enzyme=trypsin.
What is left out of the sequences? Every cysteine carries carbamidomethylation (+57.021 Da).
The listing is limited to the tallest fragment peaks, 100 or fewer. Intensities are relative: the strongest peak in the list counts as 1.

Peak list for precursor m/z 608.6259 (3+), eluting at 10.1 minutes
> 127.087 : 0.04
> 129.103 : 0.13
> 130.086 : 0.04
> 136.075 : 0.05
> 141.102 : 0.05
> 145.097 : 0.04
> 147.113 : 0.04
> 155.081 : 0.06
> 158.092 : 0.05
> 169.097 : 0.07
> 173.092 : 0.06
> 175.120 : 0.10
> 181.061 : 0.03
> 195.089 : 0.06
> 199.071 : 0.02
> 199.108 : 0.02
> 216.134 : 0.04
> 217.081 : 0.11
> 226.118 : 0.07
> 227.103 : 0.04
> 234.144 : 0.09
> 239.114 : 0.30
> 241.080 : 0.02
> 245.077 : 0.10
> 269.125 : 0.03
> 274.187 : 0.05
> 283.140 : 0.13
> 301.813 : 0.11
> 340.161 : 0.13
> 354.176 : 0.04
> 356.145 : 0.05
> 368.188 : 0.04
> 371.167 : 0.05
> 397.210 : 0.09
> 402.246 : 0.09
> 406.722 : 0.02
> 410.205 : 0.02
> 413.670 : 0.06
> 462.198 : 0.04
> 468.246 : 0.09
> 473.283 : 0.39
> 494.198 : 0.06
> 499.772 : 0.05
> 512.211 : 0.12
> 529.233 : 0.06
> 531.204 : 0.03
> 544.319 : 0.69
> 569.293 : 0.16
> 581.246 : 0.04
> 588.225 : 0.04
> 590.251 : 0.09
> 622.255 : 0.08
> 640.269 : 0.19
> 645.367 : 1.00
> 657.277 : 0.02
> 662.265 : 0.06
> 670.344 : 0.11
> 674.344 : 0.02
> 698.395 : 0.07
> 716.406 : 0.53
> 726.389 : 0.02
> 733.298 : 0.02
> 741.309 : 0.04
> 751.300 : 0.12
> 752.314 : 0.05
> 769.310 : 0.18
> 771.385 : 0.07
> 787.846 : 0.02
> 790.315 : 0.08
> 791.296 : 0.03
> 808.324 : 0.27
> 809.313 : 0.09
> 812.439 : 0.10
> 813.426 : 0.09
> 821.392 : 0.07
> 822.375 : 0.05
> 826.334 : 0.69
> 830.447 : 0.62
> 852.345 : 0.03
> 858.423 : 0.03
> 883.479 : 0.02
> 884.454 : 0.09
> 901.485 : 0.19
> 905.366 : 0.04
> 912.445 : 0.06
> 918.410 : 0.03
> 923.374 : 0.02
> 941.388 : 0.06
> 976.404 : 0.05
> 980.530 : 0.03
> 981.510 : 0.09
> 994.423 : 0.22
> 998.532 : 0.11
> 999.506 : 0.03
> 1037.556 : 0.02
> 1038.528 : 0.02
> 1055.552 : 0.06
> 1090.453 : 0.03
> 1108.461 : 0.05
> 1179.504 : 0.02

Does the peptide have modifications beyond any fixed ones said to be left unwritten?
No modifications to list.

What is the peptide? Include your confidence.
THTGDQEGPANATAAQVR - confident, 98%

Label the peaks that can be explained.
* 127.087 = internal GP-28
* 141.102 = internal PA-28
* 145.097 = internal AT-28
* 155.081 = internal GP
* 158.092 = y1-17
* 169.097 = internal PA
* 173.092 = internal AT
* 175.120 = y1
* 226.118 = internal GPA
* 239.114 = b2
* 274.187 = y2
* 283.140 = internal PAN
* 340.161 = b3
* 354.176 = internal PANA
* 402.246 = y3
* 406.722 = y8-18(2+)
* 413.670 = b8(2+)
* 462.198 = b9(2+)
* 473.283 = y4
* 494.198 = b5-18
* 499.772 = y10(2+)
* 512.211 = b5
* 544.319 = y5
* 581.246 = b12-18(2+)
* 590.251 = b12(2+)
* 622.255 = b6-18
* 640.269 = b6
* 645.367 = y6
* 698.395 = y7-18
* 716.406 = y7
* 751.300 = b7-18
* 769.310 = b7
* 808.324 = b8-18
* 809.313 = b8-17
* 812.439 = y8-18
* 813.426 = y8-17
* 826.334 = b8
* 830.447 = y8
* 883.479 = y9-18
* 884.454 = y9-17
* 901.485 = y9
* 905.366 = b9-18
* 976.404 = b10-18
* 980.530 = y10-18
* 981.510 = y10-17
* 994.423 = b10
* 998.532 = y10
* 1037.556 = y11-18
* 1038.528 = y11-17
* 1055.552 = y11
* 1090.453 = b11-18
* 1108.461 = b11
* 1179.504 = b12

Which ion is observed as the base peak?
The peak at m/z 645.367 comes from y6, that is, the last 6 residues (TAAQVR), charge 1+.

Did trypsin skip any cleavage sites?
Missed sites: 0.

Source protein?
Mediator of RNA polymerase II transcription subunit 14 (SMACR_04607, A0A8S9A2J9), residues 749 to 766.